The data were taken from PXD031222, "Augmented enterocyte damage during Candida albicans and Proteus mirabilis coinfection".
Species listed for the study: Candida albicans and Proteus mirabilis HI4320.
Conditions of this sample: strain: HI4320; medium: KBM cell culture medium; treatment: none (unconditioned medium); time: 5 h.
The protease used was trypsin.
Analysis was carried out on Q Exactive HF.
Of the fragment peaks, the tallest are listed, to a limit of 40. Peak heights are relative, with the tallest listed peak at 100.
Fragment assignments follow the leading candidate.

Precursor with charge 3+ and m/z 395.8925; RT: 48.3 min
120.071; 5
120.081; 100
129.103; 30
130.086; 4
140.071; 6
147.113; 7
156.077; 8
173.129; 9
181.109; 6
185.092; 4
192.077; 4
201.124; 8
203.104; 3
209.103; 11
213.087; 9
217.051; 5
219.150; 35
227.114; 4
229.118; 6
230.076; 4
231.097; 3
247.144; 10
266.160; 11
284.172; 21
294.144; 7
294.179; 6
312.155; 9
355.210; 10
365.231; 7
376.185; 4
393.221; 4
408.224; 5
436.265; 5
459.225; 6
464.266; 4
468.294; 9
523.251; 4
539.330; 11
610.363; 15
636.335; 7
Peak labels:
- y1+ +K, 147.11
- y2+ +H, 284.17
- y3+ +A, 355.21
- y4+ +L, 468.29
- y5+ +A, 539.33
- y6+ +A, 610.36
- b2+ +FV, 247.14
- b3+ +E, 376.19
- y1-H2O+, 129.10
- y1-NH3+, 130.09
- y2-H2O+, 266.16
- b4-H2O+, 459.23
- a2+, 219.15
- internal TV-CO, 173.13
- internal AH-CO, 181.11
- internal TV, 201.12
- internal ET-CO, 203.10
- internal AH, 209.10
- internal ET-H2O, 213.09
- internal VE, 229.12
- internal ET, 231.10
- F immonium, 120.08
Rank 1: FVETVAALAHK [near certain]
Modifications: none
Formula: C55H88N14O15
Monoisotopic mass: 1184.6554 Da
Precursor error: +0.3 ppm
Cleavages seen: 8 of 10
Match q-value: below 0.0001
Species: Proteus mirabilis
Neutral mass: 1184.656 Da
Residues whose order the peaks leave open: F1-V2, T4-V5